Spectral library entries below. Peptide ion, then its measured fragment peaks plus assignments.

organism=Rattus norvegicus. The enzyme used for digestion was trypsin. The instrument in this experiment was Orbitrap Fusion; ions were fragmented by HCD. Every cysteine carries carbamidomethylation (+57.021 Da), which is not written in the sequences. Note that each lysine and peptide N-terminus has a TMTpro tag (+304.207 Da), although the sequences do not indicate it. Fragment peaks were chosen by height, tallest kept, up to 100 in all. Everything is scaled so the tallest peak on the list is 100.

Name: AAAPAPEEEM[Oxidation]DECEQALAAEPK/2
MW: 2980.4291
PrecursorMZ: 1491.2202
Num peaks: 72
138.055 2
139.905 1
142.412 1
148.761 1
150.762 1
152.691 1
169.097 2 internal-AP
171.943 1
173.497 3
173.501 16
184.364 1
186.076 1
204.086 2
209.440 1
220.926 1
226.592 1
227.102 2 internal-PE
229.480 1
230.170 8
232.177 1
233.180 5
243.403 1
257.880 1
278.311 1
304.508 1
305.214 11 intact tag
321.218 1
341.945 1
348.256 8 a1
356.145 3 internal-PEE
357.874 1
376.251 28 b1
377.936 2
387.505 2
388.288 3
395.191 2 internal-PAPE
419.293 5 a2
425.250 1
447.289 41 b2
451.320 11 y1
461.158 1
485.187 4 internal-PEEE
490.330 6 a3
518.326 49 b3
530.358 2 y2-H2O
547.370 3
548.372 100 y2
615.377 5 b4
632.221 2 internal-PEEEM[Oxidation]
658.421 5 a5
659.404 7 y3-H2O
670.051 1
677.415 9 y3
686.415 22 b5
747.249 2 internal-PEEEM[Oxidation]D
748.452 10 y4
801.477 2 y5-H2O
819.489 11 y5
912.514 2 b7
932.574 3 y6
933.577 3
1003.608 2 y7
1041.554 2 b8
1054.709 2
1144.723 2
1249.221 1
1254.666 4
1275.008 2
1338.651 2
1400.696 2
1783.982 1
1805.656 2
Assignment confidence: near certain